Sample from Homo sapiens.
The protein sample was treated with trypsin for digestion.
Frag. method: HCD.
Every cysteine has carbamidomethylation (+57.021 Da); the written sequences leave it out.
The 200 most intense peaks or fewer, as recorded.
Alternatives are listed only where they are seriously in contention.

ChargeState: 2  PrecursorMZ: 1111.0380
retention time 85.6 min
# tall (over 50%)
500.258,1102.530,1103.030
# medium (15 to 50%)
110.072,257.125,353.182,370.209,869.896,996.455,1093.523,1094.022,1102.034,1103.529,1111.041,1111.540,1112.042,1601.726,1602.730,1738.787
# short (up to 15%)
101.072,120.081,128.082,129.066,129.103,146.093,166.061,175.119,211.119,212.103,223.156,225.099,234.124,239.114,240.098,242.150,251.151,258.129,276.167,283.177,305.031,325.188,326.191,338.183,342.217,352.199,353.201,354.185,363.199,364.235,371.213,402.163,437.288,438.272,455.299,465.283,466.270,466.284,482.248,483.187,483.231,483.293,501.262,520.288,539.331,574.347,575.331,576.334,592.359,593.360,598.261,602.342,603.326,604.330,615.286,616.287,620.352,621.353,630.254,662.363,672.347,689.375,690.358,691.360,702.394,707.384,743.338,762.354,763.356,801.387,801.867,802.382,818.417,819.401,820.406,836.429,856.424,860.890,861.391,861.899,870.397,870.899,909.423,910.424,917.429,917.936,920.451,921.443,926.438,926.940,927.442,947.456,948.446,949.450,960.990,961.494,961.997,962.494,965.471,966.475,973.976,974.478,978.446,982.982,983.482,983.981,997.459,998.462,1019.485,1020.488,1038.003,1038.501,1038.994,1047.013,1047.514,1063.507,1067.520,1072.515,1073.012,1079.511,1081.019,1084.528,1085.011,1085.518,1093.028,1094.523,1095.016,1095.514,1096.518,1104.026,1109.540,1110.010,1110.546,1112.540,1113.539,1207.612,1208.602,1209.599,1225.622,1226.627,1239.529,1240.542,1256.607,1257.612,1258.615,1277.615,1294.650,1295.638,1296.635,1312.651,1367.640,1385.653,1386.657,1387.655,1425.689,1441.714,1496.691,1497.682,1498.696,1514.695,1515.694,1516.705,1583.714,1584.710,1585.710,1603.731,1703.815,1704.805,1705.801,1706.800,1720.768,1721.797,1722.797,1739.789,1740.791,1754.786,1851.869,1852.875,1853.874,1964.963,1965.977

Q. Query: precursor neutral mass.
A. 2220.061 Da; that is (m/z − 1.00728) times 2.

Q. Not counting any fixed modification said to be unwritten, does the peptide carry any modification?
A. No, nothing to report.

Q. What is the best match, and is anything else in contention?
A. QQILHSEEFLSFFDHSTR (99%)

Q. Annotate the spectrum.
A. a1 at 101.07; H immonium at 110.07; F immonium at 120.08; y1 at 175.12; LH-28 internal at 223.16; HS internal at 225.10; b2-18 at 239.11; b2-17 at 240.10; QI internal at 242.15; LH internal at 251.15; b2 at 257.13; b2 M+1 at 258.13; y2 at 276.17; LHS internal at 338.18; a3 at 342.22; b3-18 at 352.20; b3-17 at 353.18; b3-18 M+1 at 353.20; b3-17 M+1 at 354.19; y3 at 363.20; ILH internal at 364.24; b3 at 370.21; b3 M+1 at 371.21; a4 at 455.30; b4-18 at 465.28; b4-17 at 466.27; b4-18 M+1 at 466.28; y4-18 at 482.25; HSEE internal at 483.19; y4-17 at 483.23; b4 at 483.29; y4 at 500.26; y4 M+1 at 501.26; a5 at 592.36; a5 M+1 at 593.36; y5-17 at 598.26; b5-18 at 602.34; b5-17 at 603.33; b5-17 M+1 at 604.33; y5 at 615.29; y5 M+1 at 616.29; b5 at 620.35; b5 M+1 at 621.35; b6-18 at 689.38; b6-17 at 690.36; b6-17 M+1 at 691.36; b6 at 707.38; y6 at 762.35; y6 M+1 at 763.36; b7-18 at 818.42; b7-17 at 819.40; b7-17 M+1 at 820.41; b7 at 836.43; y14-18^2 at 860.89; y14-18^2 M+1 at 861.39; y14-18^2 M+2 at 861.90; y14^2 at 869.90; y14^2 M+1 at 870.40; y14^2 M+2 at 870.90; y7 at 909.42; y7 M+1 at 910.42; y15-18^2 at 917.43; y15-18^2 M+1 at 917.94; y15^2 at 926.44; y15^2 M+1 at 926.94; y15^2 M+2 at 927.44; b8-18 at 947.46; b8-17 at 948.45; b8-17 M+1 at 949.45; b8 at 965.47; b8 M+1 at 966.48; y16-18^2 at 973.98; y16-18^2 M+1 at 974.48; y8-18 at 978.45; y16^2 at 982.98; y16^2 M+1 at 983.48; y16^2 M+2 at 983.98; y8 at 996.46; y8 M+1 at 997.46; y8 M+2 at 998.46; y17-18^2 at 1038.00; y17-17^2 at 1038.50; y17-17^2 M+1 at 1038.99; y17^2 at 1047.01; y17^2 M+1 at 1047.51; parent-18^2 at 1102.03; parent-17^2 at 1102.53; parent-17^2 M+1 at 1103.03; parent-17^2 M+2 at 1103.53; parent-17^2 M+3 at 1104.03; parent^2 at 1111.04; parent^2 M+1 at 1111.54; parent^2 M+2 at 1112.04; parent^2 M+3 at 1112.54; b10-18 at 1207.61; b10-17 at 1208.60; b10-17 M+1 at 1209.60; b10 at 1225.62; b10 M+1 at 1226.63; y10 at 1256.61; y10 M+1 at 1257.61; y10 M+2 at 1258.62; b11-18 at 1294.65; b11-17 at 1295.64; b11-17 M+1 at 1296.64; b11 at 1312.65; y11-18 at 1367.64; y11 at 1385.65; y11 M+1 at 1386.66; y11 M+2 at 1387.66; b12-18 at 1441.71; y12-18 at 1496.69; y12-18 M+1 at 1497.68; y12-18 M+2 at 1498.70; y12 at 1514.70; y12 M+1 at 1515.69; y12 M+2 at 1516.71; y13-18 at 1583.71; y13-18 M+1 at 1584.71; y13-18 M+2 at 1585.71; y13 at 1601.73; y13 M+1 at 1602.73; y13 M+2 at 1603.73; b14-18 at 1703.82; b14-17 at 1704.81; b14-17 M+1 at 1705.80; b14-17 M+2 at 1706.80; y14-18 at 1720.77; y14 at 1738.79; y14 M+1 at 1739.79; y14 M+2 at 1740.79; y15 at 1851.87; y15 M+1 at 1852.88; y15 M+2 at 1853.87; y16 at 1964.96; y16 M+1 at 1965.98

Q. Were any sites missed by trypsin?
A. No missed cleavages.

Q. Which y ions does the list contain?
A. y1, y2, y3, y4, y5, y6, y7, y8, y10, y11, y12, y13, y14, y15, y16 and y17.

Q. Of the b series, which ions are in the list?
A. b2, b3, b4, b5, b6, b7, b8, b10 and b11.

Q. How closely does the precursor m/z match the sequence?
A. theoretical_mz=1111.0373; error=+0.7 ppm.